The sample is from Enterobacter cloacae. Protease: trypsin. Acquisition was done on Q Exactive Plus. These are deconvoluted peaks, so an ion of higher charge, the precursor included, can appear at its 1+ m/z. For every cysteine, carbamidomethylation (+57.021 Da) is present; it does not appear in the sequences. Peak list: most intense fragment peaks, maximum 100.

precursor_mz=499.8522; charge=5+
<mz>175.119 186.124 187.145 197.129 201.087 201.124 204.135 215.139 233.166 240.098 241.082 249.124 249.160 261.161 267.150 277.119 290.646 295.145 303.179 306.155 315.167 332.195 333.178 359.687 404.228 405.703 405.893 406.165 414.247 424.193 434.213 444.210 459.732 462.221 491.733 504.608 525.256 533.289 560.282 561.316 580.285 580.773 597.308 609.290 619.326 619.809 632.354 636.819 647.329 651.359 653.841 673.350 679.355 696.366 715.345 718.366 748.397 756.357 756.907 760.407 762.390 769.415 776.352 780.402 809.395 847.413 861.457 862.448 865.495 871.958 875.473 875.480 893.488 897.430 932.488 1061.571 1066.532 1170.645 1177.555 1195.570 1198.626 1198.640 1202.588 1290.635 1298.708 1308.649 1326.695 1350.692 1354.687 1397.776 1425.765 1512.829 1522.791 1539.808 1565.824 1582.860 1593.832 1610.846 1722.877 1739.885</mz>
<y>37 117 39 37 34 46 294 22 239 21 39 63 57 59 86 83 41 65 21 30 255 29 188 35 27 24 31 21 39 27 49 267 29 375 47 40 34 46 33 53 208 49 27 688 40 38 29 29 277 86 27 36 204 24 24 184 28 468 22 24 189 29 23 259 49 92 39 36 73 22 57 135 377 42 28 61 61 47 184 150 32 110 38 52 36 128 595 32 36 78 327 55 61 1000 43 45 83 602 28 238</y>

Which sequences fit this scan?
- GKEQHVTIPAHQVNAEFFEEGK	firm, 99%

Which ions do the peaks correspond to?
204.14 is y2, 333.18 is y3, 462.22 is y4, 609.29 is y5, 756.36 is y6, 186.12 is b2, 315.17 is b3, 580.29 is b5, 290.65 is b5^2, 679.36 is b6, 780.40 is b7, 893.49 is b8, 1061.57 is b10, 1198.63 is b11, 1326.70 is b12, 1425.77 is b13, 1539.81 is b14, 1610.85 is b15, 1739.89 is b16, 444.21 is y4-18, 762.39 is b7-18, 875.47 is b8-18, 1522.79 is b14-17, 651.36 is a6, 865.50 is a8, 1170.65 is a11, 1298.71 is a12, 1397.78 is a13, 187.15 is TI-28 internal, 197.13 is TI-18 internal, 201.09 is AE internal, 201.12 is VT internal, 215.14 is TI internal, 249.12 is EF-28 internal, 267.15 is FF-28 internal, 277.12 is EF internal, 295.15 is FF internal, 306.16 is PAH internal, 406.17 is FEE internal, 434.21 is PAHQ internal, 533.29 is PAHQV internal, 647.33 is PAHQVN internal

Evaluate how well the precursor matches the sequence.
Error +0.2 ppm vs. calculated m/z 499.8521.

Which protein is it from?
Glutamine synthetase (TUM16652_00140, A0ABD0BJC3), residues 27 to 48; number of other genes with the same peptide: 1.